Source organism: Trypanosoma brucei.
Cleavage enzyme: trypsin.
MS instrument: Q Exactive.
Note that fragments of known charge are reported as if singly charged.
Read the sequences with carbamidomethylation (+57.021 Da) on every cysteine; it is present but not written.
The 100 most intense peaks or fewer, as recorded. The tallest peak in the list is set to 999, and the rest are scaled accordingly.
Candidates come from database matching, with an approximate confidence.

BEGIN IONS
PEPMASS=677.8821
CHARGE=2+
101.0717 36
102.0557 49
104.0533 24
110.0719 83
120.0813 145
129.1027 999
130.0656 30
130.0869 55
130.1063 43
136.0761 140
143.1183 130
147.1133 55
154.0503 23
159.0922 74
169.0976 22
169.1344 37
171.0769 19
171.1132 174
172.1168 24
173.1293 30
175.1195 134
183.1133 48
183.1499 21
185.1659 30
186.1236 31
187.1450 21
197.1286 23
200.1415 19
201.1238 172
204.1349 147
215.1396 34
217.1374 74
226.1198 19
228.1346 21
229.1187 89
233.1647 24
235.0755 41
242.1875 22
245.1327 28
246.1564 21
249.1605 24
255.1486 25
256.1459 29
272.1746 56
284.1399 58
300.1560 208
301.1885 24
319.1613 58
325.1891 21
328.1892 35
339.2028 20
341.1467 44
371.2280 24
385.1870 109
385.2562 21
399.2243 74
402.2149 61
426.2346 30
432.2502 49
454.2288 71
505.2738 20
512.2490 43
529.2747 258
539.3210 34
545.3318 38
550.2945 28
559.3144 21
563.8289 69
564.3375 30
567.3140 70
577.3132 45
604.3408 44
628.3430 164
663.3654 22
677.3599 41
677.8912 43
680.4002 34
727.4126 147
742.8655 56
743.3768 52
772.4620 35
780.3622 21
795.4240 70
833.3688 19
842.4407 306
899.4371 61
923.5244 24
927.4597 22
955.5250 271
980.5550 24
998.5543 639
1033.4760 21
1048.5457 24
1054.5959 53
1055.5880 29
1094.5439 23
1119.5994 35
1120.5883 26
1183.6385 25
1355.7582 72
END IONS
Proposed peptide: DLKPENLLLDGK
Probability: 99%
Modifications: none
Chemical formula: C60H103N15O20
Theoretical neutral mass: 1353.7504 Da
Precursor mass error: -0.5 ppm
Backbone bonds with an ion: 8 of 11
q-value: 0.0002
Observed mass: 1353.750 Da
Ions assigned:
| m/z | ion |
|---|---|
| 102.0557 | immonium E |
| 129.1027 | y1-H2O |
| 130.0869 | y1-NH3 |
| 130.1063 | y1-H2O iso1 |
| 147.1133 | y1 |
| 186.1236 | y2-H2O |
| 201.1238 | a2 |
| 204.1349 | y2 |
| 229.1187 | b2 |
| 319.1613 | y3 |
| 339.2028 | b3-H2O |
| 341.1467 | int PEN |
| 399.2243 | int LLDG |
| 432.2502 | y4 |
| 454.2288 | int PENL |
| 545.3318 | y5 |
| 563.8289 | y10++ |
| 567.3140 | b10-H2O++ |
| 680.4002 | int PENLLL |
| 772.4620 | y7 |
| 923.5244 | b8 |
| 998.5543 | y9 |